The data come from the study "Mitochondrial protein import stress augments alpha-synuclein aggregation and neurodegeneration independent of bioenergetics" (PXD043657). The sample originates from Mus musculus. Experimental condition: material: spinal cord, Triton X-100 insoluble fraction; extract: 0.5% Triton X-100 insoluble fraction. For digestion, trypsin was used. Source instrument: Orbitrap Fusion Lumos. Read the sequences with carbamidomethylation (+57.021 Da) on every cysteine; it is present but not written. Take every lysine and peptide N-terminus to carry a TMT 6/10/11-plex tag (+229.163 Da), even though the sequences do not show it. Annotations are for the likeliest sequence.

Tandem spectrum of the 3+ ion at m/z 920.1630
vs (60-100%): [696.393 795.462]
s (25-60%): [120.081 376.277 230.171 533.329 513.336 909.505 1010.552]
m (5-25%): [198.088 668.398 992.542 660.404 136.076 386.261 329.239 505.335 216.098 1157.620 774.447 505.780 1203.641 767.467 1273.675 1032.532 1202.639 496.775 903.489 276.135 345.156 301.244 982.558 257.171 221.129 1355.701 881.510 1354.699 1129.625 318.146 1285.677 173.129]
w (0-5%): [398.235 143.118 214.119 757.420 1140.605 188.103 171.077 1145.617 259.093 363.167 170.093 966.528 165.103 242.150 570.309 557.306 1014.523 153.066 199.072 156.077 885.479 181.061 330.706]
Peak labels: imm F at 120.08, imm Y at 136.08, int. NT-CO at 188.10, int. NT-H2O at 198.09, int. VN at 214.12, int. NT at 216.10, intact tag at 230.17, int. IAG at 242.15, y(2)++ at 257.17, int. EE at 259.09, int. FQ at 276.14, a(1) at 301.24, b(1) at 329.24, y(3)++ at 330.71, int. NTF-H2O at 345.16, int. NTF at 363.17, y(1) at 376.28, b(2) at 386.26, a(3) at 505.34, y(2) at 513.34, b(3) at 533.33, y(3) at 660.40, a(4) at 668.40, b(4) at 696.39, y(4)-NH3 at 757.42, a(5) at 767.47, y(4) at 774.45, b(5) at 795.46, a(6) at 881.51, y(5)-H2O at 885.48, y(5) at 903.49, b(6) at 909.51, a(7) at 982.56, b(7)-H2O at 992.54, b(7) at 1010.55, y(6)-H2O at 1014.52, y(6) at 1032.53, a(8) at 1129.63, b(8)-NH3 at 1140.61, y(7) at 1145.62, b(8) at 1157.62, y(8) at 1202.64, y(8) iso1 at 1203.64, y(9) at 1273.68, b(9) at 1285.68, b(10)-H2O at 1354.70, b(10)-H2O iso1 at 1355.70
Shortlist: {"VGFYVNTFQSIAGLEENFHK": 0.99}
Mods: only the fixed ones
Monoisotopic mass: 2757.4532 Da
Mass error: +5.1 ppm
Explained intensity: 91%
From protein: Myc box-dependent-interacting protein 1 (Bin1, O08539)
Residues: 235-254
Protein's organism: Mus musculus
Stretches of unproven order: S10-I11